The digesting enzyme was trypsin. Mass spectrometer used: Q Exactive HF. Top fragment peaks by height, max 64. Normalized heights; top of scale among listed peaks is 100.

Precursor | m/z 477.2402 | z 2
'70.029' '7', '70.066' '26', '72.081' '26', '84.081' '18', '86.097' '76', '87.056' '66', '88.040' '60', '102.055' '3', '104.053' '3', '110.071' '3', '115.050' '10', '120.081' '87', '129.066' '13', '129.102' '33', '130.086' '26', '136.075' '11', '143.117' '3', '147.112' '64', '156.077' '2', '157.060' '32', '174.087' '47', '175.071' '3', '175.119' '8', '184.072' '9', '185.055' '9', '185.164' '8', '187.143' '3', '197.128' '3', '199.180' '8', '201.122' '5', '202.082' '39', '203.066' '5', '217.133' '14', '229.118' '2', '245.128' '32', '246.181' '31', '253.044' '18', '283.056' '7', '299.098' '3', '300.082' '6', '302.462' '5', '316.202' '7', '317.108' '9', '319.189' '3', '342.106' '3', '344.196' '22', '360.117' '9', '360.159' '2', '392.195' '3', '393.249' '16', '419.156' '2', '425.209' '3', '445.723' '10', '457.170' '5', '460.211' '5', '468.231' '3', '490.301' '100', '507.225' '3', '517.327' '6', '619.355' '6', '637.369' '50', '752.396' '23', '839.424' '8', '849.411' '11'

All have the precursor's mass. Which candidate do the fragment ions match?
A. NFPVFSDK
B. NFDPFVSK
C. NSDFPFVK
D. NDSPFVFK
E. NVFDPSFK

Choose C, NSDFPFVK.

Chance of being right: 0.99
Explained peaks:
m/z 147.112: y1
m/z 246.181: y2
m/z 393.249: y3
m/z 490.301: y4
m/z 637.369: y5
m/z 319.189: y5^2
m/z 752.396: y6
m/z 839.424: y7
m/z 202.082: b2
m/z 317.108: b3
m/z 129.102: y1-H2O
m/z 130.086: y1-NH3
m/z 184.072: b2-H2O
m/z 185.055: b2-NH3
m/z 299.098: b3-H2O
m/z 300.082: b3-NH3
m/z 87.056: a1
m/z 174.087: a2
m/z 468.231: parent-H2O^2
m/z 175.071: SD-CO internal
m/z 203.066: SD internal
m/z 217.133: FP-CO internal
m/z 245.128: FP internal
m/z 344.196: PFV internal
m/z 392.195: FPF internal
m/z 507.225: DFPF internal
m/z 70.066: imm. P
m/z 72.081: imm. V
m/z 84.081: imm. K-NH3
m/z 88.040: imm. D
m/z 120.081: imm. F